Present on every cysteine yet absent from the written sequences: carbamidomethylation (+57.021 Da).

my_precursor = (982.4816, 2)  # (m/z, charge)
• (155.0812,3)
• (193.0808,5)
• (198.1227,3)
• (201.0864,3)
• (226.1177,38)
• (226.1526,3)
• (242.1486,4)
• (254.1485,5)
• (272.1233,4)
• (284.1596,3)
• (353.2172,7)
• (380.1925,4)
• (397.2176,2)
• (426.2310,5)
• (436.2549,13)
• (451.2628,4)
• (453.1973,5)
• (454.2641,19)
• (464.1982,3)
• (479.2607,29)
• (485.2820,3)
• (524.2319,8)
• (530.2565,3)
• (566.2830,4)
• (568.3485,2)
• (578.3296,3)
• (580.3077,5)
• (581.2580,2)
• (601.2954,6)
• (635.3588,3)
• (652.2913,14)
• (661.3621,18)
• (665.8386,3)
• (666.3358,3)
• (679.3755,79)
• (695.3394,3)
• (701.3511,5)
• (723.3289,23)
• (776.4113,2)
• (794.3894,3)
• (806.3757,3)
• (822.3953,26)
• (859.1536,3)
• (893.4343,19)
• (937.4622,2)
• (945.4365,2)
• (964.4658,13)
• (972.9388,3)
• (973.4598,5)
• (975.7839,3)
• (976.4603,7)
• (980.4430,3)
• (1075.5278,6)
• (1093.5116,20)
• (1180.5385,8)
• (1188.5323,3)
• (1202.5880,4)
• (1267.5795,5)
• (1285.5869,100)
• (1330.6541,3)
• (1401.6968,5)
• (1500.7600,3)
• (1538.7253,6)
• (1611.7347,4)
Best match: VTPQPGVPPEEAGAAVAAESS [0.90]
Modified residues: none
Calculated mass: 1962.9535 Da
Error: -2.4 ppm
Matched intensity: 58%
Cleavages seen: 9 of 20
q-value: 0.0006
Matched peaks: 1285.5869 y14, 679.3755 b7, 226.1177 int PQ, 479.2607 int PQPGV, 661.3621 b7-H2O, 524.2319 int PPEEA, 1538.7253 y17, 254.1485 int PGV, 453.1973 int PPEE, 580.3077 b6, 1267.5795 y14-H2O, 193.0808 y2, 426.2310 b4, 1401.6968 b15, 1202.5880 b12, 272.1233 int AAE, 242.1486 int AAV, 380.1925 int PQPG, 1330.6541 b14, 201.0864 int EA, 198.1227 int PQ-CO, 464.1982 y5, 1500.7600 b16, 155.0812 int PG, 1188.5323 y13, 581.2580 int PPEEAG

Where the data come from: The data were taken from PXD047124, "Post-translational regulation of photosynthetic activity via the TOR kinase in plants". Species of origin: Nicotiana benthamiana. Experimental condition: material: leaf; treatment: vehicle (DMSO). The peptides come from proteins digested with trypsin. Setup: Q Exactive, HCD.